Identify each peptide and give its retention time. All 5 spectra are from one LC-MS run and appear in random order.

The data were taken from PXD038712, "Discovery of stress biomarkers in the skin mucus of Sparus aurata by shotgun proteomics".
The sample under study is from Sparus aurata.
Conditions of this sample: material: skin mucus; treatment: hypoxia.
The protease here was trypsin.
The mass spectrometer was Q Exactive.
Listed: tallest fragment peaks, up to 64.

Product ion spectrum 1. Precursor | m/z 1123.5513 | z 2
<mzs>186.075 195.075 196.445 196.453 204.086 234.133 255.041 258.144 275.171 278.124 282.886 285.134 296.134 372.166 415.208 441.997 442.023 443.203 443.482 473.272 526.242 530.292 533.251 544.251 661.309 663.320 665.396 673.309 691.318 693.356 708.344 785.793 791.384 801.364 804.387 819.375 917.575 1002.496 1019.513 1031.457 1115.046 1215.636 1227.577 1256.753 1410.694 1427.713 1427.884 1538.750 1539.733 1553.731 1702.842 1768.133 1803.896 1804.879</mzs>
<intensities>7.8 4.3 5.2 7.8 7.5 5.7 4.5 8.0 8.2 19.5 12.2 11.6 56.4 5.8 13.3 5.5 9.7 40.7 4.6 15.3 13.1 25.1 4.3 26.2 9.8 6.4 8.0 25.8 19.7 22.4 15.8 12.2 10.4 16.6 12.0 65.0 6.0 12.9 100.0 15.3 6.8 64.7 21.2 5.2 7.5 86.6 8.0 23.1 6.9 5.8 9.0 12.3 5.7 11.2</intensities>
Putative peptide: ASHFTFQPDPVPTQYGPTQK, 0.99
Assigned peaks:
mz,ion
275.171,y2
473.272,y4
530.292,y5
693.356,y6
1019.513,y9
1215.636,y11
1427.713,y13
1702.842,y15
1803.896,y16
296.134,b3
443.203,b4
544.251,b5
691.318,b6
819.375,b7
1031.457,b9
1227.577,b11
1553.731,b14
258.144,y2-17
804.387,y7-17
1002.496,y9-17
1410.694,y13-17
1538.750,y14-17
278.124,b3-18
526.242,b5-18
673.309,b6-18
801.364,b7-18
415.208,a4
663.320,a6
791.384,a7
285.134,int. HF
372.166,int. SHF
533.251,int. HFTF
Retention time: 83.5 min

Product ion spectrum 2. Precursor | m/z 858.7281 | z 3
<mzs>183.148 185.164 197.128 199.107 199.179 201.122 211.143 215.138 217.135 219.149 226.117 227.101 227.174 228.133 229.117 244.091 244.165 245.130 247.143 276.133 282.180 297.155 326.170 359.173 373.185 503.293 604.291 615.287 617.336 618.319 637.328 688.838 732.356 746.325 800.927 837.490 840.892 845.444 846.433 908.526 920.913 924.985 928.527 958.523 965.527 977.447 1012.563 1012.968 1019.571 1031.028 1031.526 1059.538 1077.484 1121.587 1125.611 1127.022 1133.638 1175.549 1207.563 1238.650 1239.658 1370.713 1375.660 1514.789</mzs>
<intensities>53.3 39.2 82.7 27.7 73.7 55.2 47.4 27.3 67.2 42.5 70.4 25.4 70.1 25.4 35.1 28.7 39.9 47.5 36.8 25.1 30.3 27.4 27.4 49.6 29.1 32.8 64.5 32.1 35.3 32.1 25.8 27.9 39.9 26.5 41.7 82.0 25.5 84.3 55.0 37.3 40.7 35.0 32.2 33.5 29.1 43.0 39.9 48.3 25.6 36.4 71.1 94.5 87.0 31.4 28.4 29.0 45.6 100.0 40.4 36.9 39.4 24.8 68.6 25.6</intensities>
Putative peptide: PFQQNMLSMSEC(cam)YILDNGGNKK, 0.99
Assigned peaks:
mz,ion
503.293,y5
617.336,y6
732.356,y7
845.444,y8
958.523,y9
1121.587,y10
245.130,b2
373.185,b3
615.287,b5
746.325,b6
1077.484,b9
217.135,a2
Retention time: 131.2 min

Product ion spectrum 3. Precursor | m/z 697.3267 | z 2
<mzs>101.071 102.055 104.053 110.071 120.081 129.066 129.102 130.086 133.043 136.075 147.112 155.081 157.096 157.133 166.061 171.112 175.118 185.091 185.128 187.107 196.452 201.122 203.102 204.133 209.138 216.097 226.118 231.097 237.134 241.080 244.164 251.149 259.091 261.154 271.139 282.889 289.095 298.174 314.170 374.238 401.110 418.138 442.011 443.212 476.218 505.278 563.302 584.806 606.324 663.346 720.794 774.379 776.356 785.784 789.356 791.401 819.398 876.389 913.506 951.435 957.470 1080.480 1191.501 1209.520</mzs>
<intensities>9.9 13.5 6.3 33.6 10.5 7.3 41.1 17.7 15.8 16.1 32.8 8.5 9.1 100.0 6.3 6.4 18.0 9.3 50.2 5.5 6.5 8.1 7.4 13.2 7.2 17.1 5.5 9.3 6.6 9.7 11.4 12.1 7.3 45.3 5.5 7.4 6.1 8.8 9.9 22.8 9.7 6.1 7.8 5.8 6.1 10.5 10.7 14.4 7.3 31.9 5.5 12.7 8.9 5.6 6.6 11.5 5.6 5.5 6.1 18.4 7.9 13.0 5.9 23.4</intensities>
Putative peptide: AIEEC(cam)QGTMLGGK, 0.99
Assigned peaks:
mz,ion
147.112,y1
204.133,y2
261.154,y3
374.238,y4
505.278,y5
606.324,y6
663.346,y7
791.401,y8
951.435,y9
476.218,y9^2
1080.480,y10
1209.520,y11
185.128,b2
314.170,b3
443.212,b4
129.102,y1-18
130.086,y1-17
187.107,y2-17
774.379,y8-17
1191.501,y11-18
157.133,a2
171.112,int. LG
231.097,int. EE-28
241.080,int. EE-18
259.091,int. EE
289.095,int. C(cam)Q
418.138,int. EC(cam)Q
101.071,Q immonium
102.055,E immonium
104.053,M immonium
133.043,C(cam) immonium
Retention time: 43.4 min

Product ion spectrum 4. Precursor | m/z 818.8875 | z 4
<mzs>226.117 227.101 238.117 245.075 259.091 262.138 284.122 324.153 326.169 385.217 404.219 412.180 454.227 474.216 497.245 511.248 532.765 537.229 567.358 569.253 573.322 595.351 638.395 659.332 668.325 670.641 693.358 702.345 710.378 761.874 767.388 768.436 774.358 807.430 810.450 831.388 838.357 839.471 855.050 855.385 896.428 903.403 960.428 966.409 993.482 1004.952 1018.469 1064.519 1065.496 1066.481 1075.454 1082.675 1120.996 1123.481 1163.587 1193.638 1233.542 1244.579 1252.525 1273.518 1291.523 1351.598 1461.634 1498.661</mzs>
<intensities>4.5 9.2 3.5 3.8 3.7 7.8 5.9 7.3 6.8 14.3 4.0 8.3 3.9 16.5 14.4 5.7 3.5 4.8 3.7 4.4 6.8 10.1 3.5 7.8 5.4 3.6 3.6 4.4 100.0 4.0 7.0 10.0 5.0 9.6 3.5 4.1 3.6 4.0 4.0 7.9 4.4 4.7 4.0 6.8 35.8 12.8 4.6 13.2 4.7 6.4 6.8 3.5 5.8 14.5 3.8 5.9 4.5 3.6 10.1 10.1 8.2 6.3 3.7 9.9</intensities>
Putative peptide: RVEPLDPPEGSSPGEQVFVEGYEN(deam)GKPDDK, 0.98
Assigned peaks:
mz,ion
262.138,y2
474.216,y4
659.332,y6
774.358,y7
903.403,y8
1123.481,y10
1252.525,y11
1351.598,y12
1498.661,y13
1004.952,y18^2
1233.542,y23^2
855.050,y24^3
385.217,b3
595.351,b5
710.378,b6
807.430,b7
404.219,b7^2
693.358,b6-17
567.358,a5
227.101,int. EP
245.075,int. EN(deam)
284.122,int. PEG
324.153,int. PPE
326.169,int. VEP
412.180,int. PGEQ
511.248,int. PGEQV
855.385,y24^3+i
Retention time: 93.6 min

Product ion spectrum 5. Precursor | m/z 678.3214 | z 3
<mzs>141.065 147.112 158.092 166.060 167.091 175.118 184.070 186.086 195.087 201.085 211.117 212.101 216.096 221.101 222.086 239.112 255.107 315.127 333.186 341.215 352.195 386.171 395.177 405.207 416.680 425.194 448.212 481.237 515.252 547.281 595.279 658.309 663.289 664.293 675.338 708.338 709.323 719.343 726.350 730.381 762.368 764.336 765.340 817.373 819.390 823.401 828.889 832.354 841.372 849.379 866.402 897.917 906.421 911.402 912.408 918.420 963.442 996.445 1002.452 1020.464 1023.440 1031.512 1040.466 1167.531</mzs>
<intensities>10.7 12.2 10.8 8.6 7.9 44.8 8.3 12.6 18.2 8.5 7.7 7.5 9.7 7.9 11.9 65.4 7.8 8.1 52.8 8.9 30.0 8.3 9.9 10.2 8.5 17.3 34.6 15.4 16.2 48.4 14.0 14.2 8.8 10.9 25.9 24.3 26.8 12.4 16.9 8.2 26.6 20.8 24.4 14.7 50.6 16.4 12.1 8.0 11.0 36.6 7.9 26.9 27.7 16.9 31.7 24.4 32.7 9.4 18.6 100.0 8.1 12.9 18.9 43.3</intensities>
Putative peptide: THLENNR(cit)FGGSGSQVDSAR, 0.90
Assigned peaks:
mz,ion
175.118,y1
333.186,y3
448.212,y4
547.281,y5
675.338,y6
762.368,y7
819.390,y8
906.421,y9
963.442,y10
1020.464,y11
1167.531,y12
841.372,y16^2
897.917,y17^2
239.112,b2
352.195,b3
481.237,b4
595.279,b5
709.323,b6
866.402,b7
158.092,y1-17
216.096,y4-17^2
658.309,y6-17
1002.452,y11-18
221.101,b2-18
849.379,b7-17
425.194,b7-17^2
996.445,b8-17
211.117,a2
Retention time: 34.8 min